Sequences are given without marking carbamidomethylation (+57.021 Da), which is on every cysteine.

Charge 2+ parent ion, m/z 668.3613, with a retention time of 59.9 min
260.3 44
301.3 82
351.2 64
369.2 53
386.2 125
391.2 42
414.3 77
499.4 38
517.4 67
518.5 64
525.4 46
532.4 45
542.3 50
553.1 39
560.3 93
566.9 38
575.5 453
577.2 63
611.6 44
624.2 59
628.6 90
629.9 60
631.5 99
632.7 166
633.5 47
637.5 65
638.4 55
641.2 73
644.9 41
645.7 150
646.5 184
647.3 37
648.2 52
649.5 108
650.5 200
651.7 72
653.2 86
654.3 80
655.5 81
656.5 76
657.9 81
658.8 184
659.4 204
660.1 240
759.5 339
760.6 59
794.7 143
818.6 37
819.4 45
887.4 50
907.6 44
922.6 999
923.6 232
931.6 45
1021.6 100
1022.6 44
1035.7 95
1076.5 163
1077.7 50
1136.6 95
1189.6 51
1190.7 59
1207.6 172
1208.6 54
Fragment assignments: no ion series assigned
Putative peptide: unassigned
Precursor neutral mass: 1334.708 Da

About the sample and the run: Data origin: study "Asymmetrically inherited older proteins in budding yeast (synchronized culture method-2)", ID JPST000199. Source organism: Saccharomyces cerevisiae. The peptides result from digestion with trypsin. These spectra were measured on LTQ Orbitrap. Fragment masses are of low resolution, good to about 0.5 m/z.